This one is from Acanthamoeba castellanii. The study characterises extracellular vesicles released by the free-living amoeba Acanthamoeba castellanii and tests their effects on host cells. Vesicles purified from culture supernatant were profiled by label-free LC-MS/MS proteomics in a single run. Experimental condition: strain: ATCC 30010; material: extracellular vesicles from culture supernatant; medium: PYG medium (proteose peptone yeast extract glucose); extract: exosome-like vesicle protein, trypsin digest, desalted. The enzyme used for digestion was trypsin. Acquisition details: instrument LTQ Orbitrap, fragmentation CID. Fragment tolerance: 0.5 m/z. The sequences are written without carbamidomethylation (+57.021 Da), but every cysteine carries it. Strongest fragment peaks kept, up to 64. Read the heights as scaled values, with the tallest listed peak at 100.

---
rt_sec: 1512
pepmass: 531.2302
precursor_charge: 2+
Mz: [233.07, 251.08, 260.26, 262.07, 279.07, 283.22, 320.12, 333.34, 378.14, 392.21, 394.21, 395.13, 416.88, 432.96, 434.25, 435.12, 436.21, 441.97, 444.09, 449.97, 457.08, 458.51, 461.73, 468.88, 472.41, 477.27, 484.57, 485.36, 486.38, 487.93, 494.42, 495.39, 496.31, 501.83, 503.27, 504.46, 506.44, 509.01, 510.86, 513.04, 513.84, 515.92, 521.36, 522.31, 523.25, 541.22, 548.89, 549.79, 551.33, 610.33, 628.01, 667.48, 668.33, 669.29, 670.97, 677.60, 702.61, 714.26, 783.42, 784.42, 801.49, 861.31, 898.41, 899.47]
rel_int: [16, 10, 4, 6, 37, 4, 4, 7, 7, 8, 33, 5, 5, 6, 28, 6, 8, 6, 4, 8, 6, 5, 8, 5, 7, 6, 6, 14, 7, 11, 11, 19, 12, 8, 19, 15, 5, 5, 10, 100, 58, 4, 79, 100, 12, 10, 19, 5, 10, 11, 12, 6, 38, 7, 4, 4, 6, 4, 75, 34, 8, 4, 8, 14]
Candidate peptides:
#1 YDDFSTASR [99%]
Molecular formula: C45H64N12O18
Error: -0.3 ppm
Share of listed intensity explained: 49%
Backbone bonds with an ion: 6 of 8
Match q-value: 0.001
Cleavage: one end was not made by the enzyme
Fragment matches: 251.08 is a2, 279.07 is b2, 333.34 is y3, 392.21 is y7++, 394.21 is b3, 395.13 is b3 isotope, 434.25 is y4, 435.12 is y4 isotope, 503.27 is y5-H2O, 521.36 is y5, 522.31 is parent-H2O++, 541.22 is b4, 668.33 is y6, 669.29 is y6 isotope, 783.42 is y7, 784.42 is y7 isotope, 898.41 is y8